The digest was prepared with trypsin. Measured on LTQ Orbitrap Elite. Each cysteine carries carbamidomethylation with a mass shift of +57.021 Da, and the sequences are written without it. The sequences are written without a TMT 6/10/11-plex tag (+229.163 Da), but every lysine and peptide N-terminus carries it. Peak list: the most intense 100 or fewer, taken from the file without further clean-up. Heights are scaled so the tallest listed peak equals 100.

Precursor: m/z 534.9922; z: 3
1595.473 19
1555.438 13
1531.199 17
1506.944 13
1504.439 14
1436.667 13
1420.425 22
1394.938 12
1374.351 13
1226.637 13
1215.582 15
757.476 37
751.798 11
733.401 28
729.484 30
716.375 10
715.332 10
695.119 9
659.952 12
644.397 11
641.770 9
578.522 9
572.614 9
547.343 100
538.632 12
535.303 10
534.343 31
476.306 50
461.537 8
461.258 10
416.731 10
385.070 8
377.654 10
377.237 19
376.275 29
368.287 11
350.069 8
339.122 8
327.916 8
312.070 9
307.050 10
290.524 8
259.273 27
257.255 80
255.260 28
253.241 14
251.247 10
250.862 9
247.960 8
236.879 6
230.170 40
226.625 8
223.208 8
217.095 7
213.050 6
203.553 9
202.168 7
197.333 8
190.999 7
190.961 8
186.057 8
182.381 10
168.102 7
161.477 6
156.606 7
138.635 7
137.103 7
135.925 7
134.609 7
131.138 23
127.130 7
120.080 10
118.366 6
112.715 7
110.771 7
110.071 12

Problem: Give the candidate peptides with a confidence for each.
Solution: FVAPILDNQK (firm)

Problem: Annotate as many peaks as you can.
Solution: 376.275 is y1 +K; 733.401 is y4 +DNQ; 377.237 is b1 +F; 476.306 is b2 +V; 547.343 is b3 +A; 644.397 is b4 +P; 757.476 is b5 +I; 716.375 is y4-NH3; 729.484 is a5; 120.080 is imm(F); 230.170 is whole tag; 127.130 is reporter; 131.138 is reporter